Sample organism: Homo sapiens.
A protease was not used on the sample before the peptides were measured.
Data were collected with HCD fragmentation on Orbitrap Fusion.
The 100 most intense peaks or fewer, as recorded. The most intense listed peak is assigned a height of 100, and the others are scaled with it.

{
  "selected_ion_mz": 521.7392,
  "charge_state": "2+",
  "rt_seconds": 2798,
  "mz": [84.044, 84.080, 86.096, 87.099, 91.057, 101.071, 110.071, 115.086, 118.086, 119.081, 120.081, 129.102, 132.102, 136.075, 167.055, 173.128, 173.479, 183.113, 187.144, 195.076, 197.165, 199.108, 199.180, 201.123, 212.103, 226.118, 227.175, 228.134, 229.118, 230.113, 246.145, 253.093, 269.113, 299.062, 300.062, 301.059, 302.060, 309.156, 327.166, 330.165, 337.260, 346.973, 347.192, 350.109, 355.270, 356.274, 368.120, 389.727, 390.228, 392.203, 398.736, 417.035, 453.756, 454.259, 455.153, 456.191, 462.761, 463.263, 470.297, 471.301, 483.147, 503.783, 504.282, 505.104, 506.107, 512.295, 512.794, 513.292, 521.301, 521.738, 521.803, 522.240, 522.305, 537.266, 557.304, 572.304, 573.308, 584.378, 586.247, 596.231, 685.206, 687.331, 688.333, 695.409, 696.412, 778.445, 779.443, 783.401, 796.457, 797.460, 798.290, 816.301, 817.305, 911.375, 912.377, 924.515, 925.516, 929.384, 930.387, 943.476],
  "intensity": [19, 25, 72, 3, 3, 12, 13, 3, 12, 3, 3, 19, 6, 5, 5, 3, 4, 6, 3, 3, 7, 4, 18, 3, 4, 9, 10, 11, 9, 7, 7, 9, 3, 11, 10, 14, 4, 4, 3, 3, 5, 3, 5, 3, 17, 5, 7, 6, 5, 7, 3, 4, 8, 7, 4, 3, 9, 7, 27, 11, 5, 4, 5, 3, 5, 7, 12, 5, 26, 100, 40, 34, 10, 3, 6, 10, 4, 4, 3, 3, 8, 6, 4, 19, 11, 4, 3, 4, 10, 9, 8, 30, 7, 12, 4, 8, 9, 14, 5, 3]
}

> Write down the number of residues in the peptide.
Number of residues: 9.

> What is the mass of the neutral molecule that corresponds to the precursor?
It is 1041.464 Da, since (m/z − 1.00728) × 2 gives that value.

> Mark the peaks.
86.096 (immonium L/I) | 87.099 (immonium L/I isotope) | 110.071 (immonium H) | 132.102 (y1) | 199.180 (a2) | 227.175 (b2) | 229.118 (y2-H2O) | 368.120 (internal DDH) | 455.153 (internal DHDS) | 456.191 (b8++) | 483.147 (internal DDHD) | 521.738 (parent++) | 522.240 (parent++ isotope) | 586.247 (y5) | 798.290 (y7-H2O) | 816.301 (y7) | 817.305 (y7 isotope) | 911.375 (b8) | 912.377 (b8 isotope) | 929.384 (y8) | 930.387 (y8 isotope)

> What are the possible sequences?
ILDDHDSDL
Confidence: almost certain
Apparently also in the isolation window: KLIDPQTQV/2 at m/z 521.30, with 118.086 (y1) | 246.145 (y2) | 347.192 (y3) | 355.270 (b3) | 470.297 (b4) | 572.304 (y5) | 687.331 (y6) | 695.409 (b6) | 796.457 (b7) | 924.515 (b8)